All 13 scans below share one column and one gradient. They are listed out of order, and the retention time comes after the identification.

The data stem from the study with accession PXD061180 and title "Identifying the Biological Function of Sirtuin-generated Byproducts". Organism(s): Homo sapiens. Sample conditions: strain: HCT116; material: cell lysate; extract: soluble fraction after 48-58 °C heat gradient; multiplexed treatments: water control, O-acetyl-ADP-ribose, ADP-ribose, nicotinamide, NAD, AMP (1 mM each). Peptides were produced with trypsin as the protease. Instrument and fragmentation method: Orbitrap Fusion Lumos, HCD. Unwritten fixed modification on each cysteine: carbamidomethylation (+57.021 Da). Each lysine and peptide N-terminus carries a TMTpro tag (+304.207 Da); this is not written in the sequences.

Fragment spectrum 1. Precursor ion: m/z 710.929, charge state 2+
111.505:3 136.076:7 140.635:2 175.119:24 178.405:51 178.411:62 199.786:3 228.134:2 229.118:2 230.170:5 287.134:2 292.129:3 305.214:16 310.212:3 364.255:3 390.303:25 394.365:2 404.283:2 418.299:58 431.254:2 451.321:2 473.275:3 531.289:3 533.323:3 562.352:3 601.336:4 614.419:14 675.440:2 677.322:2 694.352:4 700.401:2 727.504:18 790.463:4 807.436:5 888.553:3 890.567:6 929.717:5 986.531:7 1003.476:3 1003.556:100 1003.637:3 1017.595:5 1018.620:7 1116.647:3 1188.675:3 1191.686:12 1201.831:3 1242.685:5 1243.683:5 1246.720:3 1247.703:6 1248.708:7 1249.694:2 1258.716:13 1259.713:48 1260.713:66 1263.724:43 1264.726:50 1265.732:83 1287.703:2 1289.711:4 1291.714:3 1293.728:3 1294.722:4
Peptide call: LPVLYQVER - 99%
Identified fragments: y1 175.119 | y4 531.289 | y5 694.352 | y6 807.436 | y8 1003.556 | b1 418.299 | b3 614.419 | b4 727.504 | b5 890.567 | b6 1018.620 | y2-NH3 287.134 | y5-NH3 677.322 | y8-NH3 986.531 | a1 390.303 | internal-PVL 310.212 | internal-PVLY 473.275 | internal-PVLYQ 601.336 | internal-PVLYQV 700.401 | imm(Y) 136.076 | whole tag 305.214
Recorded at 60.3 min

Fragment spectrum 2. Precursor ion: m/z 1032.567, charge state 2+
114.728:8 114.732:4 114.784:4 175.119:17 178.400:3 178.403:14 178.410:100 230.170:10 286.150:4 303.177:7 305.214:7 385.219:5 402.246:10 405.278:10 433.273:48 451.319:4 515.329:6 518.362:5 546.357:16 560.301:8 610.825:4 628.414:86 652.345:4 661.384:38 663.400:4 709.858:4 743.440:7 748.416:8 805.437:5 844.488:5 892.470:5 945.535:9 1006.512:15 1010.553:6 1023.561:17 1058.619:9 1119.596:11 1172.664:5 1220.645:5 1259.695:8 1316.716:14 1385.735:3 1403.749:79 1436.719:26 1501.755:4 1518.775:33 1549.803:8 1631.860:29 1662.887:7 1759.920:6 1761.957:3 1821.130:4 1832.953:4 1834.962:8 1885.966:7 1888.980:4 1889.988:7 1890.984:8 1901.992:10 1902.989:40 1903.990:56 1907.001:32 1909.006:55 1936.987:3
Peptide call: QIDSGSNLTTDLIVQR - 99%
Identified fragments: y1 175.119 | y2 303.177 | y3 402.246 | y4 515.329 | y5 628.414 | y6 743.440 | y7 844.488 | y8 945.535 | y9 1058.619 | y10 1172.664 | y11 1259.695 | y12 1316.716 | y13 1403.749 | y14 1518.775 | y15 1631.860 | b1 433.273 | b2 546.357 | b3 661.384 | b4 748.416 | b5 805.437 | b6 892.470 | b7 1006.512 | b8 1119.596 | b9 1220.645 | b11 1436.719 | b12 1549.803 | b13 1662.887 | b14 1761.957 | y2-NH3 286.150 | y3-NH3 385.219 | y13-H2O 1385.735 | y14-NH3 1501.755 | a1 405.278 | a2 518.362 | prec-H2O^2+ 1023.561 | whole tag 305.214
Recorded at 50.1 min

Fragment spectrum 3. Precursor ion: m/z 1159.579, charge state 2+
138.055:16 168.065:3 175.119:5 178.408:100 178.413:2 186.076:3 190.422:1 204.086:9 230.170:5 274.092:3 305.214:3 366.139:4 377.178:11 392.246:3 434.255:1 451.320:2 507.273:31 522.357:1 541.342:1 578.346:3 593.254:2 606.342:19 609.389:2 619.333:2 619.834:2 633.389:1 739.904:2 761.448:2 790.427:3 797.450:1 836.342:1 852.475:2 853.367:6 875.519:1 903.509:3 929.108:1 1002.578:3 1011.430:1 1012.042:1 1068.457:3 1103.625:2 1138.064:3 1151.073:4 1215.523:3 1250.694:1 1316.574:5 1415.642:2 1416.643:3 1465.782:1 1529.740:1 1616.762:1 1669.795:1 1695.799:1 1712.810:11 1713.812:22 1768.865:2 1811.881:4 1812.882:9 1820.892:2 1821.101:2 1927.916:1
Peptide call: SDVPSLVTFGGTPYTDSDR - 99%
Identified fragments: y1 175.119 | y3 377.178 | y5 593.254 | y7 853.367 | y9 1011.430 | y10 1068.457 | y11 1215.523 | y12 1316.574 | y13 1415.642 | y16 1712.810 | y17 1811.881 | b1 392.246 | b2 507.273 | b3 606.342 | b5 790.427 | b6 903.509 | b7 1002.578 | b8 1103.625 | b9 1250.694 | b12 1465.782 | y7-NH3 836.342 | y16-NH3 1695.799 | a3 578.346 | a6 875.519 | prec-NH3^2+ 1151.073 | whole tag 305.214 | y13 13C 1416.643 | y16 13C 1713.812
Recorded at 63.0 min

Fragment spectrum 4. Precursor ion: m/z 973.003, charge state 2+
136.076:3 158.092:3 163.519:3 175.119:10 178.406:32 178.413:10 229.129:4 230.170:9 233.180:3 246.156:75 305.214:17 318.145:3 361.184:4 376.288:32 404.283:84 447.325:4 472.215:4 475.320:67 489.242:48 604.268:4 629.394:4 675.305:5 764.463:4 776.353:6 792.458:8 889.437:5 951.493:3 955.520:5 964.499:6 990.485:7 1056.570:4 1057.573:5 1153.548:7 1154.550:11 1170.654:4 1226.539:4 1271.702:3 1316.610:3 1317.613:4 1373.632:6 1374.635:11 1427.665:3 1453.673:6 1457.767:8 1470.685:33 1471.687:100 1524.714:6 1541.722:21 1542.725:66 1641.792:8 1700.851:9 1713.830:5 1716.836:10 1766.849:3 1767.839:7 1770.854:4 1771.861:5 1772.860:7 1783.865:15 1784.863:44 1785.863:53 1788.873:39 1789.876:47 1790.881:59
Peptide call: VAPGYYTLTADQDAR - 99%
Identified fragments: y1 175.119 | y2 246.156 | y3 361.184 | y4 489.242 | y5 604.268 | y6 675.305 | y7 776.353 | y8 889.437 | y9 990.485 | y10 1153.548 | y11 1316.610 | y12 1373.632 | y13 1470.685 | y14 1541.722 | b1 404.283 | b2 475.320 | b4 629.394 | b5 792.458 | b6 955.520 | b7 1056.570 | y1-NH3 158.092 | y2-NH3 229.129 | y4-NH3 472.215 | a1 376.288 | a2 447.325 | a5 764.463 | internal-PGY 318.145 | imm(Y) 136.076 | whole tag 305.214 | b7 13C 1057.573 | y10 13C 1154.550 | y11 13C 1317.613
Recorded at 35.0 min

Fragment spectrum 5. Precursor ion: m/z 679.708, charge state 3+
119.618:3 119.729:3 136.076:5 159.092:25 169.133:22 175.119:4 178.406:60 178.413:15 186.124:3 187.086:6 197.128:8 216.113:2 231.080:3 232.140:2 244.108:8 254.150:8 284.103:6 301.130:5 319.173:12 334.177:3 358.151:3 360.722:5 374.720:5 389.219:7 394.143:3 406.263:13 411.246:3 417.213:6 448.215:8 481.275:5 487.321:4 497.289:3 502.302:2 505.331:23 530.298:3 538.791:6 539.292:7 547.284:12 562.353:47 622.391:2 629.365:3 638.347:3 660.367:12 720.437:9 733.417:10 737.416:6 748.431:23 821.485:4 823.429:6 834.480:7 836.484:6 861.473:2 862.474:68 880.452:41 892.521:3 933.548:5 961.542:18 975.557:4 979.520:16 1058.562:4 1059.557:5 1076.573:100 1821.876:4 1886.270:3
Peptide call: TVGWNVPVGYLVESGR - 99%
Identified fragments: y1 175.119 | y2 232.140 | y3 319.173 | y4 448.215 | y5 547.284 | y6 660.367 | y7 823.429 | y8 880.452 | y9 979.520 | y10 1076.573 | y10^2+ 538.791 | b1 406.263 | b2 505.331 | b3 562.353 | b4 748.431 | b5 862.474 | b6 961.542 | y10-H2O 1058.562 | y10-NH3 1059.557 | b2-H2O 487.321 | a4 720.437 | a5 834.480 | a6 933.548 | internal-VP-CO 169.133 | internal-VP 197.128 | internal-GW-CO 216.113 | internal-GW 244.108 | internal-PVG 254.150 | internal-WN 301.130 | internal-GYL 334.177 | internal-GWN 358.151 | internal-PVGY 417.213 | internal-PVGYL 530.298 | internal-PVGYLV 629.365 | imm(Y) 136.076 | imm(W) 159.092 | y10^2+ 13C 539.292
Recorded at 83.1 min

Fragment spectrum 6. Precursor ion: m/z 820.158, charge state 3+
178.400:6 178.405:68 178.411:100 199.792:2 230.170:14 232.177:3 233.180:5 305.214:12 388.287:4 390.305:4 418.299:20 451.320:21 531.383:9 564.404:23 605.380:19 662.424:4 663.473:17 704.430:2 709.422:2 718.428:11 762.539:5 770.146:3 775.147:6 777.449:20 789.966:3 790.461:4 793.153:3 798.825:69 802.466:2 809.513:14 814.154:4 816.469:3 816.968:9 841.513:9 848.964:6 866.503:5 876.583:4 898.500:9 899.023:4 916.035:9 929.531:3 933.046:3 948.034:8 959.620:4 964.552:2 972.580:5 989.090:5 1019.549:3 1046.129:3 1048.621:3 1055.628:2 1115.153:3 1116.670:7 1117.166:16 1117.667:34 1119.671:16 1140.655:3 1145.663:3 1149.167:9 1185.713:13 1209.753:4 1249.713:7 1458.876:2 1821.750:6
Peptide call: ILMDKPEM(ox)NVVLK - 99%
Identified fragments: y1 451.320 | y2 564.404 | y3 663.473 | y4 762.539 | y5 876.583 | y8 1249.713 | y9^2+ 841.513 | y10^2+ 899.023 | y11^2+ 964.552 | b1 418.299 | b2 531.383 | b3 662.424 | b4 777.449 | b5 1209.753 | b5^2+ 605.380 | b7^2+ 718.428 | b9^2+ 848.964 | b10^2+ 898.500 | b11^2+ 948.034 | y6-CH4SO 959.620 | y8-CH4SO 1185.713 | y9-CH4SO^2+ 809.513 | b7-H2O^2+ 709.422 | a1 390.305 | prec-CH4SO^3+ 798.825 | prec-H2O^3+ 814.154 | whole tag 305.214
Recorded at 62.6 min

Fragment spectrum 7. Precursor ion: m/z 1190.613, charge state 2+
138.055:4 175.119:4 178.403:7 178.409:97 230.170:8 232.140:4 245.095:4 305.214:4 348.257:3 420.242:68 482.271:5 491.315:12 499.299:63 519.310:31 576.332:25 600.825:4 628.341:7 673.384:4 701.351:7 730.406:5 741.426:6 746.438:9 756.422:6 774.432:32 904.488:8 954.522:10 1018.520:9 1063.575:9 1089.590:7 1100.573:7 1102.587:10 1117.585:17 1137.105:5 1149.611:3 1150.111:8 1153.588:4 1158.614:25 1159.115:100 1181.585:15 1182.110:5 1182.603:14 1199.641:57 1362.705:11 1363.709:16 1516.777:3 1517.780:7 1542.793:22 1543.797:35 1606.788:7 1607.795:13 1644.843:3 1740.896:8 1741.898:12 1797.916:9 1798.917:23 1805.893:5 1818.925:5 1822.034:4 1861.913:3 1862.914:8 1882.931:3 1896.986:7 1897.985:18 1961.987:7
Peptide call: DVGPTPM(ox)YPPTYLEPGIGR - 99%
Identified fragments: y1 175.119 | y2 232.140 | y5 499.299 | y6 628.341 | y7 741.426 | y8 904.488 | y10 1102.587 | y11 1199.641 | y12 1362.705 | y14 1606.788 | y17 1861.913 | b1 420.242 | b2 519.310 | b3 576.332 | b4 673.384 | b5 774.432 | b7 1018.520 | b8 1181.585 | y5-NH3 482.271 | y14-CH4SO 1542.793 | y16-CH4SO 1740.896 | y17-CH4SO 1797.916 | y18-CH4SO 1896.986 | b5-H2O 756.422 | b7-CH4SO 954.522 | b8-CH4SO 1117.585 | a2 491.315 | a5 746.438 | a8 1153.588 | prec-CH4SO^2+ 1158.614 | prec-NH3^2+ 1182.110 | internal-PM(ox) 245.095 | internal-PPTYLE 701.351 | whole tag 305.214 | y12 13C 1363.709 | y14-CH4SO 13C 1543.797 | y14 13C 1607.795 | y16-CH4SO 13C 1741.898
Recorded at 55.5 min

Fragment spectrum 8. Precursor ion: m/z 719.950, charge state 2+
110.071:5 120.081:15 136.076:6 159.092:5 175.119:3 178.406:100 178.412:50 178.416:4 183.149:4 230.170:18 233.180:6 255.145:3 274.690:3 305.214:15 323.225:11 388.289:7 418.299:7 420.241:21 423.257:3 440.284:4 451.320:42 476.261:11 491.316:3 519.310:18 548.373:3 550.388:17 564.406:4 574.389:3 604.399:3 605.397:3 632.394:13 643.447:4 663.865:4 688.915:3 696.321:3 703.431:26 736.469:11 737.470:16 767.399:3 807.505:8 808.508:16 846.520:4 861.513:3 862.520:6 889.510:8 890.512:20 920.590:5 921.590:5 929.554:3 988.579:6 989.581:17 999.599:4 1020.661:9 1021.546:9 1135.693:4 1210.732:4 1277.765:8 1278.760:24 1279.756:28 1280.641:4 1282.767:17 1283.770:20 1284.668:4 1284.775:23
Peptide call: DVLAWVK - 99%
Identified fragments: y1 451.320 | y2 550.388 | y3 736.469 | y4 807.505 | y5 920.590 | b1 420.241 | b2 519.310 | b3 632.394 | b4 703.431 | b5 889.510 | b6 988.579 | a2 491.316 | a3 604.399 | a5 861.513 | imm(W) 159.092 | whole tag 305.214 | y5 13C 921.590
Recorded at 73.1 min

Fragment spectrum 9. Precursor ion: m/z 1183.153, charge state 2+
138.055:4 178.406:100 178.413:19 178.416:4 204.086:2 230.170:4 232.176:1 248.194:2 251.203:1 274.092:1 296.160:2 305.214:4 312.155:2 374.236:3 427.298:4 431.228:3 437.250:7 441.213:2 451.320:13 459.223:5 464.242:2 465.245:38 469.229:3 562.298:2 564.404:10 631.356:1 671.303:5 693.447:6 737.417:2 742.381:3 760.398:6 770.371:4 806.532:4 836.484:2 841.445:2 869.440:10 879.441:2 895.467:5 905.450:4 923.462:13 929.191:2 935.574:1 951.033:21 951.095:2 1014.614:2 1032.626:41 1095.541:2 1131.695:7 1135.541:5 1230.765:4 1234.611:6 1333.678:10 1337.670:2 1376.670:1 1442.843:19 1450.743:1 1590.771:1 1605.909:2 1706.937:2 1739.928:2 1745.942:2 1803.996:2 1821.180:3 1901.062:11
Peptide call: CPPTYPDVVPEIELK - 99%
Identified fragments: y1 451.320 | y2 564.404 | y3 693.447 | y4 806.532 | y5 935.574 | y6 1032.626 | y7 1131.695 | y8 1230.765 | y10 1442.843 | y11 1605.909 | y13 1803.996 | y14 1901.062 | y14^2+ 951.033 | b1 465.245 | b2 562.298 | b4 760.398 | b5 923.462 | b7 1135.541 | b8 1234.611 | b9 1333.678 | y6-H2O 1014.614 | b4-H2O 742.381 | b5-H2O 905.450 | a1 437.250 | a3 631.356 | a5 895.467 | internal-PPT 296.160 | internal-PDV 312.155 | internal-PPTY 459.223 | internal-PEIE 469.229 | internal-PPTYPD 671.303 | whole tag 305.214
Recorded at 82.9 min

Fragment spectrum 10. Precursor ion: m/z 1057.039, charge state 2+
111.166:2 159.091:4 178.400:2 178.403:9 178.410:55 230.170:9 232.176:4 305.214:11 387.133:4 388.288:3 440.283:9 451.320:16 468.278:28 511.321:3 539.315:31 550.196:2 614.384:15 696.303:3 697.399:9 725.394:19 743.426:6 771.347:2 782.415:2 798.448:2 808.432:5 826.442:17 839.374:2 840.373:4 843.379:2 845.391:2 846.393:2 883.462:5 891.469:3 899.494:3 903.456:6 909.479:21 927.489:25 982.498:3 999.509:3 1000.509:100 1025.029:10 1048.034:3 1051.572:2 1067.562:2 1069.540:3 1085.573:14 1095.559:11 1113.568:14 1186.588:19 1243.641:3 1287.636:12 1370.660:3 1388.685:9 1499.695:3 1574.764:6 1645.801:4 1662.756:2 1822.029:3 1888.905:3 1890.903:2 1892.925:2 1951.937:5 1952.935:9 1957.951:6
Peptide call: YAWTTWPCEYK - 99%
Identified fragments: y1 451.320 | y2 614.384 | y3 743.426 | y4 903.456 | y5 1000.509 | y6 1186.588 | y7 1287.636 | y8 1388.685 | y9 1574.764 | y10 1645.801 | b1 468.278 | b2 539.315 | b3 725.394 | b4 826.442 | b5 927.489 | b6 1113.568 | b8 1370.660 | b9 1499.695 | b10 1662.756 | y5-H2O 982.498 | b4-H2O 808.432 | b5-H2O 909.479 | b6-H2O 1095.559 | a1 440.283 | a2 511.321 | a3 697.399 | a4 798.448 | a5 899.494 | a6 1085.573 | prec-H2O^2+ 1048.034 | internal-PCE 387.133 | internal-PCEY 550.196 | imm(W) 159.091 | whole tag 305.214
Recorded at 66.0 min

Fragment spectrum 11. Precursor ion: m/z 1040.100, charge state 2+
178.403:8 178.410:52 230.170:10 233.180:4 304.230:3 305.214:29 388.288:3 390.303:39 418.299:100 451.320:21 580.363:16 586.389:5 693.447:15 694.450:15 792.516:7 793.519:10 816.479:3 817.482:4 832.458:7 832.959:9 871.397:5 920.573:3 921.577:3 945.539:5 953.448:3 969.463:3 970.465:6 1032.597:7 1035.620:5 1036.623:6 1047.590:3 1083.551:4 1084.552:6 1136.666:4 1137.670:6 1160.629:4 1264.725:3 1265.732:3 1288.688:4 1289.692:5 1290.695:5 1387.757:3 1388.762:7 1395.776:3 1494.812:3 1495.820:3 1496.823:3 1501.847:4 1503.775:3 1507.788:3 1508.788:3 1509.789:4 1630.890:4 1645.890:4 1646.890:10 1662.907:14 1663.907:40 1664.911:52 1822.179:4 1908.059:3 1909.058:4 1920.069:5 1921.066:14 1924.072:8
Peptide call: IPATEQTNQVIEK - 99%
Identified fragments: y1 451.320 | y2 580.363 | y3 693.447 | y4 792.516 | y5 920.573 | b1 418.299 | b3 586.389 | b5 816.479 | a1 390.303 | whole tag 305.214
Recorded at 36.1 min

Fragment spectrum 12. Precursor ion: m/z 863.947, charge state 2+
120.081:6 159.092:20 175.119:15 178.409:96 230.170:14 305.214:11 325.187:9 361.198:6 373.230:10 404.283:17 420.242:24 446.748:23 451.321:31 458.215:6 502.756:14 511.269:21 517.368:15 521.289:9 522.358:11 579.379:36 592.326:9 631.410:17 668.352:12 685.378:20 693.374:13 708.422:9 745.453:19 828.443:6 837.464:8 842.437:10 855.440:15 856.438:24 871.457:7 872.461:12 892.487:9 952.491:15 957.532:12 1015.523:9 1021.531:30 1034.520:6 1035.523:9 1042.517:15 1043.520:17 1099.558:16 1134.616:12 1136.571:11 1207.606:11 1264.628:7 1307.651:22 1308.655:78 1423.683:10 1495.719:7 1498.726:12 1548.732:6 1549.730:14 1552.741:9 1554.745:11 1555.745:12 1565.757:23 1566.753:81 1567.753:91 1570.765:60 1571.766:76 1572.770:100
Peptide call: DTATYWPLNWR - 99%
Identified fragments: y1 175.119 | y2 361.198 | y5 685.378 | y6 871.457 | y7 1034.520 | y10 1307.651 | b1 420.242 | b2 521.289 | b3 592.326 | b4 693.374 | b5 856.438 | b6 1042.517 | y3-NH3 458.215 | y5-NH3 668.352 | a5 828.443 | prec-NH3^2+ 855.440 | imm(W) 159.092 | whole tag 305.214 | b6 13C 1043.520
Recorded at 73.0 min

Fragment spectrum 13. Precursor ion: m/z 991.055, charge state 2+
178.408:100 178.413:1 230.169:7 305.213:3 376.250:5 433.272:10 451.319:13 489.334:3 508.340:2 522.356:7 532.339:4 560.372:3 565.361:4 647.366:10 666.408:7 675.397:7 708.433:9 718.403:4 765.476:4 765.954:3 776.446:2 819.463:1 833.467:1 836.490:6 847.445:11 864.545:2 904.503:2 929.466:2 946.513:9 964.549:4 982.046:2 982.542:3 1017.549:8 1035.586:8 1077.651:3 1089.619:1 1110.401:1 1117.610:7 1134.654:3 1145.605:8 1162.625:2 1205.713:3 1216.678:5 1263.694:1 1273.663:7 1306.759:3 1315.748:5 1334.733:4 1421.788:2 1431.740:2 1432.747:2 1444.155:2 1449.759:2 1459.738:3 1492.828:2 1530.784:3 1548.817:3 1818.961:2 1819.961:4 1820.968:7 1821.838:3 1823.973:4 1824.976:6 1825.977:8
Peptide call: QVDAEVAQQWAK - 99%
Identified fragments: y1 451.319 | y2 522.356 | y3 708.433 | y4 836.490 | y5 964.549 | y6 1035.586 | y7 1134.654 | y8 1263.694 | y9 1334.733 | y10 1449.759 | y11 1548.817 | b1 433.272 | b2 532.339 | b3 647.366 | b4 718.403 | b5 847.445 | b6 946.513 | b7 1017.549 | b8 1145.605 | b9 1273.663 | b10 1459.738 | b11 1530.784 | y4-NH3 819.463 | y10-H2O 1431.740 | prec-H2O^2+ 982.046 | prec-NH3^2+ 982.542 | whole tag 305.213 | y10-H2O 13C 1432.747
Probable second peptide in the scan: AIADTGANVVVTGGK, charge 2, m/z 991.08; its peaks: b2 489.334 | y2 508.340 | b3 560.372 | y3 565.361 | y4 666.408 | b4 675.397 | y5 765.476 | b5 776.446 | b6 833.467 | y6 864.545 | b7 904.503 | y8 1077.651 | b9 1117.610 | y10 1205.713 | b10 1216.678 | y11 1306.759 | b11 1315.748 | y12 1421.788 | y13 1492.828
Recorded at 38.8 min